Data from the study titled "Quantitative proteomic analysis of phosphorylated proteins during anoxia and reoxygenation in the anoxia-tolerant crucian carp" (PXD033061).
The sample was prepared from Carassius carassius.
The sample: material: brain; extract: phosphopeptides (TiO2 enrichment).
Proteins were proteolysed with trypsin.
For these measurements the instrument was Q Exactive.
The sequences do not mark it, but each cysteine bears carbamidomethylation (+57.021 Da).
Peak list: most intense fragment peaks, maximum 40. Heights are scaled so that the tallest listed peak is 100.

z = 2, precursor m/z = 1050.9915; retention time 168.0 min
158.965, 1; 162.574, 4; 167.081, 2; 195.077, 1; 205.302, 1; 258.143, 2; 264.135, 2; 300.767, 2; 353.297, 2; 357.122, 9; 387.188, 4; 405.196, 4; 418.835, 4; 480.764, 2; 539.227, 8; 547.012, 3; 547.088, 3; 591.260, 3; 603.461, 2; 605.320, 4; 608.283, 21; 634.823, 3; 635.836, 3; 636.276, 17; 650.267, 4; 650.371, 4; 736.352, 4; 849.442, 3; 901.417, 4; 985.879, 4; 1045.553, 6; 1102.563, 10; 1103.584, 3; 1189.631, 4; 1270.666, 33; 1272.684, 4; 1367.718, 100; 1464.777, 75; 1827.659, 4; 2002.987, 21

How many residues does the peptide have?
19 residues in total.

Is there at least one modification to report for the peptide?
Yes. To be listed: cyclisation to pyroglutamate on the N-terminus and phosphorylation on S5.

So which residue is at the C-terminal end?
Residue: lysine (K).

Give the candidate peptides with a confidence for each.
(-17.03)-QMNLS(+79.97)PPPAGPVIMSIEEK
ID confidence: 0.99
Other candidates: -

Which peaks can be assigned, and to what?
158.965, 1 none; 162.574, 4 none; 167.081, 2 none; 195.077, 1 none; 205.302, 1 none; 258.143, 2 y(2)-H2O; 264.135, 2 none; 300.767, 2 none; 353.297, 2 none; 357.122, 9 b(3); 387.188, 4 y(3)-H2O; 405.196, 4 y(3); 418.835, 4 none; 480.764, 2 none; 539.227, 8 b(5)-H3PO4; 547.012, 3 none; 547.088, 3 none; 591.260, 3 none; 603.461, 2 none; 605.320, 4 none; 608.283, 21 none; 634.823, 3 none; 635.836, 3 y(12)^2+; 636.276, 17 b(6)-H3PO4; 650.267, 4 none; 650.371, 4 none; 736.352, 4 y(6); 849.442, 3 y(7); 901.417, 4 b(9)-H3PO4; 985.879, 4 none; 1045.553, 6 y(9); 1102.563, 10 none; 1103.584, 3 none; 1189.631, 4 none; 1270.666, 33 y(12); 1272.684, 4 none; 1367.718, 100 y(13); 1464.777, 75 y(14); 1827.659, 4 none; 2002.987, 21 none

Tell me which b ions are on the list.
b3.

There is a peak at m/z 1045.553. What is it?
The peak at m/z 1045.553 is y(9): the last 9 residues (PVIMSIEEK), charge 1+.

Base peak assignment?
You are looking at y(13) at m/z 1367.718, which corresponds to the last 13 residues (PPAGPVIMSIEEK), charge 1+.

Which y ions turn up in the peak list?
y3, y6, y7, y9, y12, y13 and y14.